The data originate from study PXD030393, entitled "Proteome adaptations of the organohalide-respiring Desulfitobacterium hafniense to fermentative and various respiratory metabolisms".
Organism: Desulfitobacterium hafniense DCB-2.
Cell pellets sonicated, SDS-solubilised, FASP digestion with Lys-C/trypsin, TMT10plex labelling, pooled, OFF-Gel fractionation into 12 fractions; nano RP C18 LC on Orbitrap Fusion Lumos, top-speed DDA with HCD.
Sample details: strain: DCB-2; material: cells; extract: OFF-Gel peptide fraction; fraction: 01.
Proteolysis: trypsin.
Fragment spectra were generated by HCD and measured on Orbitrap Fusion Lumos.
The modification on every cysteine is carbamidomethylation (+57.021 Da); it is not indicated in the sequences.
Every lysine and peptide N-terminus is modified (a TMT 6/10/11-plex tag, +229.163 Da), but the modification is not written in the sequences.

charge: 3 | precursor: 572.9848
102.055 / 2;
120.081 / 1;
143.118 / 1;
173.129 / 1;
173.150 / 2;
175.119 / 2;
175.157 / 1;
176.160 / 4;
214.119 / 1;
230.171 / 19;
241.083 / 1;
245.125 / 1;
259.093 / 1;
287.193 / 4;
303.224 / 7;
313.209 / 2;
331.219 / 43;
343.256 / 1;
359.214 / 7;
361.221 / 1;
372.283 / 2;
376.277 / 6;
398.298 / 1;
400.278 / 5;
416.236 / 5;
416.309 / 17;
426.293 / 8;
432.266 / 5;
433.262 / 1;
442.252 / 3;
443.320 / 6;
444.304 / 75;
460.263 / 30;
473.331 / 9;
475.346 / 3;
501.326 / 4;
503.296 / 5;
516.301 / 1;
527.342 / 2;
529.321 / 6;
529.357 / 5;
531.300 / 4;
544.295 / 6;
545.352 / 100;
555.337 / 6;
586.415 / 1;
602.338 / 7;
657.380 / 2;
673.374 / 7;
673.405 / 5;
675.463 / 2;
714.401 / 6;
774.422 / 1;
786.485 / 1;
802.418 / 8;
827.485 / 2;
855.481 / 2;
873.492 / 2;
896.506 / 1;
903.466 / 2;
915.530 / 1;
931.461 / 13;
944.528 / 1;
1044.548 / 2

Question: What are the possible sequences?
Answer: TAEAAEEIVAAAVSR
Chance of being right: 90%
Other possibilities: TEAAAEEIVAAAVSR 10%
Two adjacent residues could be the other way round.

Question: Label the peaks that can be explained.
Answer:
mz,ion
175.119,y1
361.221,y3
503.296,y5
673.405,y7
786.485,y8
915.530,y9
331.219,b1
531.300,b3
602.338,b4
673.374,b5
802.418,b6
931.461,b7
1044.548,b8
245.125,y2-NH3
303.224,a1
774.422,a6
903.466,a7
214.119,internal AAA
102.055,imm. E
230.171,intact tag